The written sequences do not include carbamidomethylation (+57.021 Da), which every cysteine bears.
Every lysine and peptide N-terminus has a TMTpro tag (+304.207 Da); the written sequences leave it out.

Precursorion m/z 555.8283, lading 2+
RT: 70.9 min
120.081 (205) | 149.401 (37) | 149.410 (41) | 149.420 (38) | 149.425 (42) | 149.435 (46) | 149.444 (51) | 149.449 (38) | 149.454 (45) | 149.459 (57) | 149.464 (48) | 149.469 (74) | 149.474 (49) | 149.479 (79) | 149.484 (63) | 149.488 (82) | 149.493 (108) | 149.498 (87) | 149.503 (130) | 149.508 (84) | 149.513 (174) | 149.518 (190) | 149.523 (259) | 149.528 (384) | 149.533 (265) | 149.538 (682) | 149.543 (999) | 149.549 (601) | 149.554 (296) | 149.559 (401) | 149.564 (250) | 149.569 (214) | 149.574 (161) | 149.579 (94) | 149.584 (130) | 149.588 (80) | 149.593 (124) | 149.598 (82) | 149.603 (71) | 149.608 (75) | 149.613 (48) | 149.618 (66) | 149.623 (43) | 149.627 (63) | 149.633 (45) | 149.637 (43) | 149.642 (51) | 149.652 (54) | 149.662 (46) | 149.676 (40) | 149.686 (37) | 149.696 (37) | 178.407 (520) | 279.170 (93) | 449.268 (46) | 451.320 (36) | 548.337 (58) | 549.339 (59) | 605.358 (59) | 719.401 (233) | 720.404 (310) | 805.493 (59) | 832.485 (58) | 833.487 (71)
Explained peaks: y2+ = 279.170; b2+ = 449.268; b3+ = 548.337; b4+ = 605.358; b5+ = 719.401; b6+ = 832.485; imm. F = 120.081
Best match: SGVGNIFI
How sure: 45%
Also possible: nothing close
Neutral mass: 1109.642 Da

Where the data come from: The sample under study is from Homo sapiens. Conditions of this sample: strain: HCT116; material: cell lysate; extract: soluble fraction after 48-58 °C heat gradient; multiplexed treatments: water control, O-acetyl-ADP-ribose, ADP-ribose, nicotinamide, NAD, AMP (1 mM each). For digestion, trypsin was used. The instrument was Orbitrap Fusion Lumos, and the fragmentation method was HCD.